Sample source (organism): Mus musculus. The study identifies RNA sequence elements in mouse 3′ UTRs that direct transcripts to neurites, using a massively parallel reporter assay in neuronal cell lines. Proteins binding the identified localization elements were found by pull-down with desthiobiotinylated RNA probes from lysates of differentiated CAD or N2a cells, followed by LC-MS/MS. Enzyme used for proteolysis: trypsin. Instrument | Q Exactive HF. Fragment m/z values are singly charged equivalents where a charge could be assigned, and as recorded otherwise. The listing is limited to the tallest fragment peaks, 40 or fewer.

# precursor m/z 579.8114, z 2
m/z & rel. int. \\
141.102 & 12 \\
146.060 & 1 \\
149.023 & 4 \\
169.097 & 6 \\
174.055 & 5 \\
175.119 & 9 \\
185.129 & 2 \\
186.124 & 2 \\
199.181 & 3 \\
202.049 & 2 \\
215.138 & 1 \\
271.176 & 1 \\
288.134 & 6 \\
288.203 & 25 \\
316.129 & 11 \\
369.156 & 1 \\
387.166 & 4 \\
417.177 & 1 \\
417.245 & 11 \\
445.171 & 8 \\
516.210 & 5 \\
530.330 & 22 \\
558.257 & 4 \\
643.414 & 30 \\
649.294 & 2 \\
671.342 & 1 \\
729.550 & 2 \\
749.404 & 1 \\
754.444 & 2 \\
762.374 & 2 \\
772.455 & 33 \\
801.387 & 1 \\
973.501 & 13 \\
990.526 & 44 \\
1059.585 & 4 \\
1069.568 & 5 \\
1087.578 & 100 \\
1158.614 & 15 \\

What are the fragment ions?
175.119 -> y(1), 288.203 -> y(2), 417.245 -> y(3), 530.330 -> y(4), 643.414 -> y(5), 772.455 -> y(6), 990.526 -> y(7), 1087.578 -> y(8), 169.097 -> b(2), 387.166 -> b(3), 516.210 -> b(4), 271.176 -> y(2)-NH3, 754.444 -> y(6)-H2O, 973.501 -> y(7)-NH3, 1069.568 -> y(8)-H2O, 369.156 -> b(3)-H2O, 141.102 -> a(2), 1158.614 -> parent, 288.134 -> int. PW[+31.9898]-CO, 316.129 -> int. PW[+31.9898], 445.171 -> int. PW[+31.9898]E, 558.257 -> int. PW[+31.9898]EL, 671.342 -> int. PW[+31.9898]ELL

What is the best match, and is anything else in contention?
APW[+31.9898]ELLELR (good, 90%)

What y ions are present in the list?
y1, y2, y3, y4, y5, y6, y7 and y8.

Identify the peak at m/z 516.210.
m/z 516.210 represents b(4), namely the first 4 residues (APWE), charge 1+.